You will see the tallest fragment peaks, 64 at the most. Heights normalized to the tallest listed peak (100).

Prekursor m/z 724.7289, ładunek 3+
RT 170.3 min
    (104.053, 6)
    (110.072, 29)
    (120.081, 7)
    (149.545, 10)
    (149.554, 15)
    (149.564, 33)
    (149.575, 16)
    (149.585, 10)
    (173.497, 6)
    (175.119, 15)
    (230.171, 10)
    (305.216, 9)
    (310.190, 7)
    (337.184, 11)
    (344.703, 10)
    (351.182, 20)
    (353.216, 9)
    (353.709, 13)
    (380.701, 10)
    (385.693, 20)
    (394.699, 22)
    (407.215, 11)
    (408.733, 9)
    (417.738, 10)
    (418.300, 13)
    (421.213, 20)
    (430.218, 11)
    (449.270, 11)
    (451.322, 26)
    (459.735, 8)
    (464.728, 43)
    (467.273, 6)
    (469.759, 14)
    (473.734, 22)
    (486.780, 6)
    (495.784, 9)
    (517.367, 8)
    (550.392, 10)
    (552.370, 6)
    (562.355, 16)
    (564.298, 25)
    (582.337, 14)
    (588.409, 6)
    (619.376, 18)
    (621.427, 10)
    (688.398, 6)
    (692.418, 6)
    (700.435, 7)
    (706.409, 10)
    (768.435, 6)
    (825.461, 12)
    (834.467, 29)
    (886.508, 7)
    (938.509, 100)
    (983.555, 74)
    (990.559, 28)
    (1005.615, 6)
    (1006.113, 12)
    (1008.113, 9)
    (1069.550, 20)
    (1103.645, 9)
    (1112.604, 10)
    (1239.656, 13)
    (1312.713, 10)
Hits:
#1 [TMTpro]-SGLGSQVGLMP[Oxidation]GSVGPVGPR	0.95
PTMs: a TMTpro tag on the N-terminus and oxidation on P11 | Formula: C87[13C]7H159N25[15N]2O29S | Mass error: -2.1 ppm | Bonds covered: 13 of 19 | Protein's organism: Mus musculus | Precursor neutral mass: 2171.165 Da | Stretches of unproven order: S1-G2, S13-V14, G15-P19
Peaks accounted for: {"y10": 938.509, "b6": 834.467, "b8": 990.559, "y11": 1069.550, "b4": 619.376, "b3": 562.355, "y1": 175.119, "y6": 582.337, "y10(2+)": 469.759, "y13": 1239.656, "y9": 825.461, "b2": 449.270, "b5": 706.409, "intact tag": 305.216, "b9": 1103.645, "b5-H2O": 688.398, "imm. M": 104.053, "y8": 768.435}
Likely interfering peptide: [TMTpro]-GSDHSASLEPGELAELVR, charge 3, m/z 724.38; its peaks: b3 564.298, y6 700.435, y8 886.508, y9 983.555, y10 1112.604, y12 1312.713

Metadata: The sample material stems from Mus musculus. Digestion protease: trypsin. The fragmentation method was HCD, and the measurements were made on Orbitrap Fusion.